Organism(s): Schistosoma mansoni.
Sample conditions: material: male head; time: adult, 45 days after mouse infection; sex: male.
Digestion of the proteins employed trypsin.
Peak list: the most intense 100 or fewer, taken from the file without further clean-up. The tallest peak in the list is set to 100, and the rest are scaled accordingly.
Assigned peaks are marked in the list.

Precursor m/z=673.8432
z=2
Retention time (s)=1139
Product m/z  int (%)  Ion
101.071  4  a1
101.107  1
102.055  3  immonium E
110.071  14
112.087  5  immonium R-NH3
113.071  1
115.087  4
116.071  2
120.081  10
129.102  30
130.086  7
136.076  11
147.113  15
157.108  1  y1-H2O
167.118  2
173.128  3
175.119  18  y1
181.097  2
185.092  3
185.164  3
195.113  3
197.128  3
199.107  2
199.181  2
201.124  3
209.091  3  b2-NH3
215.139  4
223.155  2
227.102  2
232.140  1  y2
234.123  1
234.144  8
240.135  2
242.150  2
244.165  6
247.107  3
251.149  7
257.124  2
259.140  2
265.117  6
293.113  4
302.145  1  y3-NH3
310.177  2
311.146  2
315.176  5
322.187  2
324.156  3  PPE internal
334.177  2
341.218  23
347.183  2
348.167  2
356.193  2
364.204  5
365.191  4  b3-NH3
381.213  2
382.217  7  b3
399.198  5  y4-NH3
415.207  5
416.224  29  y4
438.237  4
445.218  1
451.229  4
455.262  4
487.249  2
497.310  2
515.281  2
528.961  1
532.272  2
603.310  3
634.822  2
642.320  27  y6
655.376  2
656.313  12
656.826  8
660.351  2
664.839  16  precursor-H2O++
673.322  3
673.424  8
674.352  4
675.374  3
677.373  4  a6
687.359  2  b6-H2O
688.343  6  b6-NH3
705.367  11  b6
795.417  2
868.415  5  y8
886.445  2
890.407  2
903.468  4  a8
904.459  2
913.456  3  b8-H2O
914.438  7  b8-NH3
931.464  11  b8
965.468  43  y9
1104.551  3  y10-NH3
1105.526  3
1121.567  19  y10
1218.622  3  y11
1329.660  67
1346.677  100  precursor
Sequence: QPRPPEPEPSGR (99%)
Calculated mass: 1345.6739 Da
Mass error: -1.5 ppm
Explained intensity: 48%
Protein: Ceramidase (A0A3Q0KUG7)
Location: 390-401
Neutral mass: 1345.672 Da